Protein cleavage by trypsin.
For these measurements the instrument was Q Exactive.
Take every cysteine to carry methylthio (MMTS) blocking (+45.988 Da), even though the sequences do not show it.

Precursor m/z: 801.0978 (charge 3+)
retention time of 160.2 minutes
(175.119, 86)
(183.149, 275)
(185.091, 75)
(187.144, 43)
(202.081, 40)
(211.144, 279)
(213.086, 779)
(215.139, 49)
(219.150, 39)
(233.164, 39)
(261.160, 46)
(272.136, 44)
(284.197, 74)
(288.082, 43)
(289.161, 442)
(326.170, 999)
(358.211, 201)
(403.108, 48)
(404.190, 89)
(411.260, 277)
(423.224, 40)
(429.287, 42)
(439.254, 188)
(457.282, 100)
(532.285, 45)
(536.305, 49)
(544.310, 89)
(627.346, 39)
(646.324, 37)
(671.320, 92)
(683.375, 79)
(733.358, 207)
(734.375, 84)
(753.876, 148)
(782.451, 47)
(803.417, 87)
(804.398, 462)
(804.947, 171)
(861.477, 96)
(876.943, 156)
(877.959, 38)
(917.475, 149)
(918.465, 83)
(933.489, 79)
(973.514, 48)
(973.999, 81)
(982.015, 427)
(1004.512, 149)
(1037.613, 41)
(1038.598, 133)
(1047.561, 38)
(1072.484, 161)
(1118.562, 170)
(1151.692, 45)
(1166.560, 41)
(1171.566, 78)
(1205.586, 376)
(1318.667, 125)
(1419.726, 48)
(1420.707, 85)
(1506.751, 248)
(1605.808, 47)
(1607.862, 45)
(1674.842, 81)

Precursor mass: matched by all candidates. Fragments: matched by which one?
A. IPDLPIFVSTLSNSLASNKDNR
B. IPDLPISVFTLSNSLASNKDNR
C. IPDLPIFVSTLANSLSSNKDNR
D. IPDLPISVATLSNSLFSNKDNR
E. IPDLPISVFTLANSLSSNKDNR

(A)
Matching b and y ions: 24 for A, 20 for B, 20 for C, 13 for D and 16 for E.

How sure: 99%
Assigned peaks:
175.119 → y1
289.161 → y2
404.190 → y3
532.285 → y4
646.324 → y5
733.358 → y6
804.398 → y7
917.475 → y8
1004.512 → y9
1118.562 → y10
1205.586 → y11
1318.667 → y12
1419.726 → y13
1506.751 → y14
753.876 → y14^2
1605.808 → y15
803.417 → y15^2
876.943 → y16^2
933.489 → y17^2
982.015 → y18^2
211.144 → b2
326.170 → b3
439.254 → b4
536.305 → b5
272.136 → y2-17
973.514 → y18-17^2
183.149 → a2
411.260 → a4
185.091 → internal PD-28
187.144 → internal TL-28
202.081 → internal SN
213.086 → internal PD
215.139 → internal TL
233.164 → internal IF-28
261.160 → internal IF
358.211 → internal PIF
423.224 → internal PDLP
457.282 → internal PIFV
544.310 → internal PIFVS
683.375 → internal PDLPIF